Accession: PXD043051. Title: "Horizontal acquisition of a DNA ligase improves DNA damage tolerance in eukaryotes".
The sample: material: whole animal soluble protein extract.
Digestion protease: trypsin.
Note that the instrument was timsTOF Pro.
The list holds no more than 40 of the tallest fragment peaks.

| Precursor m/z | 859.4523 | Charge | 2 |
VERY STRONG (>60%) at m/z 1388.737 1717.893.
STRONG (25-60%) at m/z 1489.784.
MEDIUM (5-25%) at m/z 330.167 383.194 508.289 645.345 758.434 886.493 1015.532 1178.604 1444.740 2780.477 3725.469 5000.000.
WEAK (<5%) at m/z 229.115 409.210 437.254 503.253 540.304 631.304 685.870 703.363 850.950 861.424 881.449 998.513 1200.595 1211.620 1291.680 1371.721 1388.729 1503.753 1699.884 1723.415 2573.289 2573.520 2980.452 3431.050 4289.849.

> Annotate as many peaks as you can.
1717.893 precursor; 1489.784 y12; 645.345 y5; 1015.532 y8; 1178.604 y9; 886.493 y7; 508.289 y4; 758.434 y6; 330.167 b3; 1388.729 y11; 850.950 precursor-NH3++; 437.254 y3; 1371.721 y11-NH3; 540.304 b5; 503.253 int PLYE; 229.115 b2; 685.870 y11-H2O++; 1291.680 y10; 703.363 b6; 998.513 y8-NH3; 409.210 b4-H2O

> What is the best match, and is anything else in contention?
1. DITPLYEQIHAYVR	99%

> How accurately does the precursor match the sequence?
The error is +3.8 ppm, given a calculated m/z of 859.4490.

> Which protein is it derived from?
Angiotensin-converting enzyme (EDS130_LOCUS38768, A0A815NUQ9, Adineta ricciae), residues 712 to 725 (not unique: other genes encoding it, 1).

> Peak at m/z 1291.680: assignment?
The peak at m/z 1291.680 comes from y10, that is, the last 10 residues (LYEQIHAYVR), charge 1+.